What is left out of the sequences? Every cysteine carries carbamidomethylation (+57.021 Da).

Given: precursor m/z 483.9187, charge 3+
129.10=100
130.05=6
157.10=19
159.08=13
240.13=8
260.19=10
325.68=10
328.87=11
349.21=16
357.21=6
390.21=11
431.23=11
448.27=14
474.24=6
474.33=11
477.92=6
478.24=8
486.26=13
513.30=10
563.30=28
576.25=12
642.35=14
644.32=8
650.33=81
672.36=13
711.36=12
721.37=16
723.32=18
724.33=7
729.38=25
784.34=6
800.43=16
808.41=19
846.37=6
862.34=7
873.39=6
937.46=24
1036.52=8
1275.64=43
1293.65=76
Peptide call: GVEKVESASDVTTK (high)
PTMs: none | Precursor mass error: -1.1 ppm | Precursor neutral mass: 1448.734 Da | Order not fixed by the main ion series: G1-V2, E3-K4, T12-K14
Labelled peaks: 349.21 is y3, 448.27 is y4, 563.30 is y5, 650.33 is y6, 325.68 is y6^2, 721.37 is y7, 808.41 is y8, 937.46 is y9, 1036.52 is y10, 1293.65 is y12, 157.10 is b2, 513.30 is b5, 642.35 is b6, 729.38 is b7, 800.43 is b8, 1275.64 is y12-H2O, 711.36 is b7-H2O, 129.10 is a2, 477.92 is precursor-H2O^3, 478.24 is precursor-NH3^3, 357.21 is internal VEK, 486.26 is internal EKVE

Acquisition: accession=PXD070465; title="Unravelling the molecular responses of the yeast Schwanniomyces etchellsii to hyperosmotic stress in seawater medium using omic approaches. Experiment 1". The proteins underwent trypsin digestion. MS used: TripleTOF 6600+.